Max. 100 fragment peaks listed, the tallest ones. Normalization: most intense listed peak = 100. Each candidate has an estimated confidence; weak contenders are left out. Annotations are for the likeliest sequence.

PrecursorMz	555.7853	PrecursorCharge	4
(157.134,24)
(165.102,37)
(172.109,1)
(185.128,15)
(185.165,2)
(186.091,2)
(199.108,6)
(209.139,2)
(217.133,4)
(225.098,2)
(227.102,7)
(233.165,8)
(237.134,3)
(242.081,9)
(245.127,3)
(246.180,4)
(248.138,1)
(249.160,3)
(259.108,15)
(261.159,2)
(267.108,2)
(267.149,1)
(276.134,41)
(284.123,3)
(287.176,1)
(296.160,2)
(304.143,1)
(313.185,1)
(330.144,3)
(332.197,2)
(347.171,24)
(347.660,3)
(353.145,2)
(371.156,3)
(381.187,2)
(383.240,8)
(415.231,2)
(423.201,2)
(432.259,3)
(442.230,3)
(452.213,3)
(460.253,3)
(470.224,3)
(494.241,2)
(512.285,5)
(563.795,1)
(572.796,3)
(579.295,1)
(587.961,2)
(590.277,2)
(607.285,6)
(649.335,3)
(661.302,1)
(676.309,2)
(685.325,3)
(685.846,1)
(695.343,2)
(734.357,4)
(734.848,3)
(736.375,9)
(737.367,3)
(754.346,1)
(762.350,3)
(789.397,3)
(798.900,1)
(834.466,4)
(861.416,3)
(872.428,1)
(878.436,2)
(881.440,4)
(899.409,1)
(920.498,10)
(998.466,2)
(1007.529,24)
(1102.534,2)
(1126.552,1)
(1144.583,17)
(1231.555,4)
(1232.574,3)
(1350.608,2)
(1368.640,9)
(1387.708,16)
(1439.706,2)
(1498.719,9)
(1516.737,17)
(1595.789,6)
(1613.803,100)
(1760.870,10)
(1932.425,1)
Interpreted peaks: 157.134 = int AI-CO | 185.128 = int AI | 199.108 = int PE-CO | 209.139 = int VH-CO | 217.133 = int FP-CO | 225.098 = int HS | 227.102 = int PE | 233.165 = int IF-CO | 237.134 = int VH | 245.127 = int FP | 246.180 = y2 | 248.138 = a2 | 259.108 = b2-NH3 | 261.159 = int IF | 267.108 = int HE | 276.134 = b2 | 284.123 = int PEG | 313.185 = int QAI | 330.144 = b3-NH3 | 332.197 = int AIF | 347.171 = b3 | 371.156 = int PEGS | 381.187 = int GSVH | 383.240 = y3 | 432.259 = a4 | 460.253 = b4 | 470.224 = int PEGSV | 512.285 = y4 | 563.795 = y10-H2O²⁺ | 572.796 = y10²⁺ | 607.285 = int PEGSVH | 649.335 = y5 | 685.846 = y13-NH3²⁺ | 736.375 = y6 | 789.397 = y7-H2O | 798.900 = y15-NH3²⁺ | 872.428 = b8-H2O | 920.498 = y8 | 1007.529 = y9 | 1144.583 = y10 | 1387.708 = y13 | 1516.737 = y14 | 1595.789 = y15-H2O | 1613.803 = y15 | 1760.870 = y16
What it could be:
1. FQAIFPEGSVHSLASHEHVK (99%)
Modifications: none; Chemical formula: C101H150N28O29; Error: -0.1 ppm; Share of listed intensity explained: 73%; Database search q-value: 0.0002; Source protein: Protein-serine/threonine kinase (SMACR_01802, A0A8S9A082); Species: Sordaria macrospora; Observed mass: 2219.112 Da; Specificity: one end was not made by the enzyme; Order taken from the database: F1-Q2, G8-V10, L13-A14, V19-K20

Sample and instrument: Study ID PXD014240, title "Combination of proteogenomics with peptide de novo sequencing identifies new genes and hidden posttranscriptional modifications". Species sampled: Sordaria macrospora. Protease used: trypsin.